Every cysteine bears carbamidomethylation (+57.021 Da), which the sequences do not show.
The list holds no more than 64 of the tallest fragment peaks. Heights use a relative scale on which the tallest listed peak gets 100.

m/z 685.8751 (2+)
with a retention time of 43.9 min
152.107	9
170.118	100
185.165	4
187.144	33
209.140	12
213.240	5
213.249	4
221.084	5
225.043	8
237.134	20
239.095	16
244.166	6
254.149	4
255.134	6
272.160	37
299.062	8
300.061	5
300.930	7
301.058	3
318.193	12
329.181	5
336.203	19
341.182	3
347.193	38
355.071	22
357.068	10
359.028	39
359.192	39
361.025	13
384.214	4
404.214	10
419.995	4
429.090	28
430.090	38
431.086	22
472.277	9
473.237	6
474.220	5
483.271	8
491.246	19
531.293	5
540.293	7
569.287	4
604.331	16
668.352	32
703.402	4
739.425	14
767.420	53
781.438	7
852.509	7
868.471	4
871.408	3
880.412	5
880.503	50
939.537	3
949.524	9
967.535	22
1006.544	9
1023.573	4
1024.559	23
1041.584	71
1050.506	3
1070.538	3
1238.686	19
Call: HVVFGQVLSGK[hydroxyisobutyryl]N 90%
Modified residues: hydroxyisobutyrylation on K11 | Molecular formula: C62H99N17O18 | Calculated mass: 1369.7354 Da | Matched intensity: 47% | Cleavages seen: 10 of 11 | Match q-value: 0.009 | Neutral mass: 1369.736 Da | Residues whose order the peaks leave open: H1-V2
Peak identities:
y2: 347.193
y3: 404.214
y4: 491.246
y5: 604.331
y6: 703.402
b2: 237.134
b3: 336.203
b4: 483.271
b5: 540.293
b6: 668.352
b7: 767.420
b7 2+: 384.214
b8: 880.503
b9: 967.535
b10: 1024.559
b11: 1238.686
y2-H2O: 329.181
y4-H2O: 473.237
y4-NH3: 474.220
b3-H2O: 318.193
b9-H2O: 949.524
b10-H2O: 1006.544
a2: 209.140
a7: 739.425
a8: 852.509
a9: 939.537
SGK[hydroxyisobutyryl]-H2O internal: 341.182
SGK[hydroxyisobutyryl] internal: 359.192
LSGK[hydroxyisobutyryl] internal: 472.277

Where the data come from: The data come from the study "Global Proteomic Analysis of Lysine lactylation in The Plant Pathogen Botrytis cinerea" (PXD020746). Recorded for this sample: organism: Botrytis cinerea; strain: B05.10; material: mycelium; genotype: wild type; medium: YEPD; extract: anti-lactyllysine enriched tryptic peptides. The digesting enzyme was trypsin. Fragmentation: HCD; instrument: Q Exactive HF.